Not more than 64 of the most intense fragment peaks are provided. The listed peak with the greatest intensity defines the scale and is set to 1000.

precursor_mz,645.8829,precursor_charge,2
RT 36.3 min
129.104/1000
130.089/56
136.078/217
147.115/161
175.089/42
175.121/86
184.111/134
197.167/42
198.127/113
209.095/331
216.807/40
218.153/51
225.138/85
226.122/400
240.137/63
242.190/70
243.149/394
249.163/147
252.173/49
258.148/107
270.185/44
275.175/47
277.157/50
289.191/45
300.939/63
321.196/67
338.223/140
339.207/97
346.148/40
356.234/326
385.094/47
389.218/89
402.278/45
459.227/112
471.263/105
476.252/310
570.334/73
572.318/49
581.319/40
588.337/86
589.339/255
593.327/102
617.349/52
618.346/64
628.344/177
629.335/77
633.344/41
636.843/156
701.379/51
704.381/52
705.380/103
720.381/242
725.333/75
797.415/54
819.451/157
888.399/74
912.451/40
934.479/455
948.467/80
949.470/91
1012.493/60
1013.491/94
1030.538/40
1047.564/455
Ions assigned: y1-H2O at 129.104, b3 at 356.234, y10²⁺ at 589.339, imm Y at 136.078, y1 at 147.115, b3-H2O at 338.223, b3-NH3 at 339.207, b2 at 242.190, y1-NH3 at 130.089, y2 at 218.153, y3 at 289.191, y4 at 402.278
Peptide matches: {"LKNQEYILAAK": 0.99}
Modified residues: none
Formula: C59H99N15O17
Calculated mass: 1289.7343 Da
Error: +13.1 ppm
Matched intensity: 29%
Cleavages seen: 7 of 10
Protein: ABC transporter permease (RAK27_07310, A0AAW9K214)
Position in protein: 219-229
Protein's organism: Carnobacterium maltaromaticum
Neutral mass: 1289.751 Da

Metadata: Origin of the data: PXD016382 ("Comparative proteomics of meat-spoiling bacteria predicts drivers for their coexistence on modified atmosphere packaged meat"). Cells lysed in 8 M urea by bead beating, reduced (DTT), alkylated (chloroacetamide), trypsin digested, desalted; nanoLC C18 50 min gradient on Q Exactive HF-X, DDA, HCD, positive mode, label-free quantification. Recorded for this sample: material: bacterial cells; medium: meat simulation medium; time: exponential growth phase. Cleavage enzyme: trypsin. MS instrument: Q Exactive HF-X | fragmentation: HCD.